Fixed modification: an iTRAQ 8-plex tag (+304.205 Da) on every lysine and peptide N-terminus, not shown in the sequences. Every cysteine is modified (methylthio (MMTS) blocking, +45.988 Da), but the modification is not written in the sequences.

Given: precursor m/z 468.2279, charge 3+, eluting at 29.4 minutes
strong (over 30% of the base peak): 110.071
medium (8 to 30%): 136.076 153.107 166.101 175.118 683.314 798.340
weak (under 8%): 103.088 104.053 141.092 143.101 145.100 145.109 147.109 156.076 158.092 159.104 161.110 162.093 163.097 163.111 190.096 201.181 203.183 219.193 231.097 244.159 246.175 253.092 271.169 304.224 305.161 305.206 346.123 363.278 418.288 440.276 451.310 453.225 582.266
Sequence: YHN[Deamidated]TEMFR - firm
Mods: deamidation on N3
Theoretical neutral mass: 1401.6654 Da
Error: -2.5 ppm
Matched intensity: 57%
Bond coverage: 5 of 7
Order not shown by the fragments: Y1-H2, M6-F7
Fragment matches: 104.053 (immonium M), 110.071 (immonium H), 136.076 (immonium Y), 158.092 (y1-NH3), 175.118 (y1), 231.097 (internal TE), 253.092 (internal HN[Deamidated]), 305.161 (y2-NH3), 346.123 (internal N[Deamidated]TE), 440.276 (a1), 453.225 (y3), 582.266 (y4), 683.314 (y5), 798.340 (y6)

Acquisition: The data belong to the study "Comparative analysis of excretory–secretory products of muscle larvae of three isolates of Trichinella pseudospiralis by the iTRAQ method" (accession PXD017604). Source species: Trichinella pseudospiralis. Sample conditions: material: excretory-secretory products of muscle larvae; time: muscle larva stage; isolates mixed: USA, Australia, Russia (2 channels each). The protein sample was treated with trypsin for digestion. Tandem mass spectra were obtained on Q Exactive.